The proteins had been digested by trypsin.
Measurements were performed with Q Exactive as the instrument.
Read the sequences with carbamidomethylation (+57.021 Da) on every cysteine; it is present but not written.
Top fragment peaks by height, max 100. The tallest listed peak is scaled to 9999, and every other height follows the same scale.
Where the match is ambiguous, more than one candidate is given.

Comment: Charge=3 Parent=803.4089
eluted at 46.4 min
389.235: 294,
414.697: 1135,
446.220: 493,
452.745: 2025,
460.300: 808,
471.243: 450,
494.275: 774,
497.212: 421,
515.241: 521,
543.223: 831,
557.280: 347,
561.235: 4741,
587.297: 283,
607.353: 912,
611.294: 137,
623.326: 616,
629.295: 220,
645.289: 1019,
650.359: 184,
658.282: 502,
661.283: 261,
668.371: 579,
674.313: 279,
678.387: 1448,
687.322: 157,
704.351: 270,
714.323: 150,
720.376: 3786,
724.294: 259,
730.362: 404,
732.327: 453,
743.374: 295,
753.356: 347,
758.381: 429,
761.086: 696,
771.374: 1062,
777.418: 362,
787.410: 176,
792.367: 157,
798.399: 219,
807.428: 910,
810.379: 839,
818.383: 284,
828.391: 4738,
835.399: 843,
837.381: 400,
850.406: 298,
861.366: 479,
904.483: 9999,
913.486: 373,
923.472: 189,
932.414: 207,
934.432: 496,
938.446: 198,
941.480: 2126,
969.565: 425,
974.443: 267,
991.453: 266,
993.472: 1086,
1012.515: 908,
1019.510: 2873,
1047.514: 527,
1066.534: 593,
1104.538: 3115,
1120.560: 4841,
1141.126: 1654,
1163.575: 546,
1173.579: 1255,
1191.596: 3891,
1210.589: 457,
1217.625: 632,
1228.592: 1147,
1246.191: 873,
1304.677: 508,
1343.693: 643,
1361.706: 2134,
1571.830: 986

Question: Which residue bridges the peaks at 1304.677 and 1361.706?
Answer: Gap: 57.029 | Match: glycine (G) | Residue mass: 57.021

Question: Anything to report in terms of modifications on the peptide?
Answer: No, there is none to report.

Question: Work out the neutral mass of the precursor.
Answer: Multiplying (m/z − 1.00728) by 3 gives a neutral mass of 2407.205 Da.

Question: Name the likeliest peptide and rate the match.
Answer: LYPGGSFDPLGLATDPEAFAELK [very high]

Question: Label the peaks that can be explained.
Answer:
mz,ion
389.24,y3
452.75,y8²⁺
557.28,b6-H2O
561.24,internal PGGSFD
587.30,y11-H2O²⁺
607.35,y5
645.29,internal PEAFAE
678.39,y6
704.35,b7-H2O
777.42,y15-H2O²⁺
807.43,y7
837.38,b8
904.48,y8
934.43,b9
1019.51,y9
1047.51,b10
1066.53,y21²⁺
1104.54,b11
1120.56,y10
1173.58,y11-H2O
1191.60,y11
1217.63,b12
1304.68,y12
1343.69,y13-H2O
1361.71,y13
1571.83,y15

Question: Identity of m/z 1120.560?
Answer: At m/z 1120.560 the ion is y10, which denotes the last 10 residues (TDPEAFAELK), charge 1+.